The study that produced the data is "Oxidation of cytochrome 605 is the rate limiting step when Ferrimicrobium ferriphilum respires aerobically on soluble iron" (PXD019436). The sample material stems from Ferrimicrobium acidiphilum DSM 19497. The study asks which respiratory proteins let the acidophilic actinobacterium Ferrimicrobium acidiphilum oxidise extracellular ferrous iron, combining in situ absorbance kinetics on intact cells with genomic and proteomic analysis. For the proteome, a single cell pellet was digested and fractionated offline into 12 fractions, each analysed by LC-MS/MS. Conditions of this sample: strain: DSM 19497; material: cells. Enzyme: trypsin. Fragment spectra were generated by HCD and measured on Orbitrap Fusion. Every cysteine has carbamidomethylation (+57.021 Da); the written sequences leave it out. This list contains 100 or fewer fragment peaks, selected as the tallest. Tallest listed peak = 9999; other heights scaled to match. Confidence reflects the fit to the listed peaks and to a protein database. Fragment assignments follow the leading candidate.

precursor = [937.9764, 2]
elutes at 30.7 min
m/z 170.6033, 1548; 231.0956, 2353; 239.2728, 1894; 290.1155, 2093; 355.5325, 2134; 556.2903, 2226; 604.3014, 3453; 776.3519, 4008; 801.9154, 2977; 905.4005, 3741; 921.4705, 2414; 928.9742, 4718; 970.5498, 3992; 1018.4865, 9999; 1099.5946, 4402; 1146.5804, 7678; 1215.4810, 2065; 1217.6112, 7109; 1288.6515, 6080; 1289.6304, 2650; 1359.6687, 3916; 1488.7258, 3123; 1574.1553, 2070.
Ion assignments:
604.3014  y6
776.3519  y8
905.4005  y9
928.9742  precursor-H2O++
970.5498  b10
1018.4865  y10
1099.5946  b11
1146.5804  y11
1217.6112  y12
1288.6515  y13
1359.6687  y14
1488.7258  y15
Match: SSVIEAAAKLEGDEATGAR, secure, 99%
Precursor error: +0.1 ppm
Cleavages seen: 9 of 18
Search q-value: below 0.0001
Neutral mass: 1873.938 Da
Residues the ladder does not order: S1-I4, G12-D13, E14-R19